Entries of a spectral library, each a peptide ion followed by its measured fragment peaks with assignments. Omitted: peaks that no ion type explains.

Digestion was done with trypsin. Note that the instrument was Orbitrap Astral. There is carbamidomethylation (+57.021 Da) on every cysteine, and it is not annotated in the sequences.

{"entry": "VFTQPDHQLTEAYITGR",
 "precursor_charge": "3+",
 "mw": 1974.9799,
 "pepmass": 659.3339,
 "msms": [[120.081, 1000, "imm(F)"], [219.149, 708, "a2+"], [247.144, 420, "b2+"], [751.375, 374, "y13++ isotope"], [1023.544, 320, "y9+"], [333.188, 311, "y3+"], [910.461, 294, "y8+"], [806.392, 259, "y14-NH3++"], [446.273, 254, "y4+"], [110.071, 246, "imm(H)"], [750.873, 245, "y13++"], [680.373, 245, "y6+"], [230.113, 212, "internal TQ"], [609.335, 193, "y5+"], [175.119, 188, "y1+"], [136.075, 187, "imm(Y)"], [809.415, 183, "y7+"], [865.926, 179, "y15++ isotope"], [1151.608, 156, "y10+"], [266.125, 143, "internal HQ"], [805.896, 141, "y14-H2O++"], [478.204, 128, "internal QPDH"], [232.140, 117, "y2+"], [350.146, 113, "internal PDH"], [938.962, 106, "y16++"], [865.426, 106, "y15++"]]}
Chance of being right: 0.99

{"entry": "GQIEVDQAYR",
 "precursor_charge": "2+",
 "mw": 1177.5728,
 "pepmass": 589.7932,
 "msms": [[186.087, 1000, "b2+"], [751.371, 528, "y6+"], [880.413, 520, "y7+"], [652.303, 430, "y5+"], [169.060, 380, "b2-NH3+"], [993.497, 341, "y8+"], [537.277, 156, "y4+"], [175.118, 147, "y1+"], [299.171, 143, "b3+"], [409.218, 134, "y3+"]]}
Chance of being right: 0.99

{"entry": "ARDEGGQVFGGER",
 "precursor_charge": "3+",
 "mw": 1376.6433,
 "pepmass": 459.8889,
 "msms": [[565.273, 1000, "y5+"], [418.204, 781, "y4+"], [120.080, 566, "imm(F)"], [714.315, 503, "b7+"], [265.118, 471, "b5++"], [813.383, 346, "b8+"], [175.119, 340, "y1+"], [586.257, 226, "b6+"], [396.702, 220, "y7++"], [283.139, 216, "y5++"], [529.236, 213, "b5+"], [664.340, 185, "y6+"]]}
Chance of being right: 0.99